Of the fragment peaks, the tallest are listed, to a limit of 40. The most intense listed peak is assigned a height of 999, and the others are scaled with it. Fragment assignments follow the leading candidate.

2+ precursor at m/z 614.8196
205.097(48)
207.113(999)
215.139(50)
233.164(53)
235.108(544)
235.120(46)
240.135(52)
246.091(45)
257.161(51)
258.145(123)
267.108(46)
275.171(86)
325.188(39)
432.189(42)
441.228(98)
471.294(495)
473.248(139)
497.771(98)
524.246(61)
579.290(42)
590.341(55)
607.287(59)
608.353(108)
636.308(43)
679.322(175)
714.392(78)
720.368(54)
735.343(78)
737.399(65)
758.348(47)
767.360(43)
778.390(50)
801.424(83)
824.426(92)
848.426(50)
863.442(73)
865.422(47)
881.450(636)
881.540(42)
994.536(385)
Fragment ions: 207.11 a2, 235.11 b2, 235.12 internal-HP, 257.16 y2-H2O, 258.15 y2-NH3, 267.11 internal-EH, 275.17 y2, 325.19 internal-PVQ, 441.23 y8 2+, 471.29 y4, 497.77 y9 2+, 608.35 y5, 720.37 y6-NH3, 737.40 y6, 758.35 b7, 824.43 y7, 863.44 y8-H2O, 881.45 y8, 994.54 y9
Peptide: SFLGSEHPVQK
Confidence: 0.99
Mods: none
Theoretical neutral mass: 1227.6248 Da
Mass error: -0.1 ppm
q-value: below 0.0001
Taxon: Chlorobaculum tepidum
Measured neutral mass: 1227.625 Da

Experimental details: The sample analysed here came from Chlorobaculum tepidum TLS. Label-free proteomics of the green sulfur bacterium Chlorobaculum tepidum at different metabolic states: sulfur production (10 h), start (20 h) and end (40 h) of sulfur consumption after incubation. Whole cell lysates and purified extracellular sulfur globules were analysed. Sample details: material: whole cell lysate; time: 20 hours post incubation. Proteolytic enzyme: trypsin. Tandem mass spectra were obtained by HCD.